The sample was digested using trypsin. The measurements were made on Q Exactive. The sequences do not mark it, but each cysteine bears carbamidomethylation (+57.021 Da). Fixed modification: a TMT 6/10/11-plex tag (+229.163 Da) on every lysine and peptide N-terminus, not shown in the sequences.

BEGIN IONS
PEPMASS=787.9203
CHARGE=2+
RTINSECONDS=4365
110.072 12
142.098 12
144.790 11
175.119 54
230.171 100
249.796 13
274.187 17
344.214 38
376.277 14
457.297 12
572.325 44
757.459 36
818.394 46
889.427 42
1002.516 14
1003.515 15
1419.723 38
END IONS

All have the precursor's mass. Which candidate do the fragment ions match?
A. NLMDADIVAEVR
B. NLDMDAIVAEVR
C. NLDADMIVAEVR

(B)
Compare the matched b and y ions: 6 for A, 10 for B and 8 for C.

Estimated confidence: 0.99
Peak identities: 175.119 is y1; 274.187 is y2; 757.459 is y7; 1003.515 is y9; 344.214 is b1; 457.297 is b2; 572.325 is b3; 818.394 is b5; 889.427 is b6; 1002.516 is b7; 230.171 is intact tag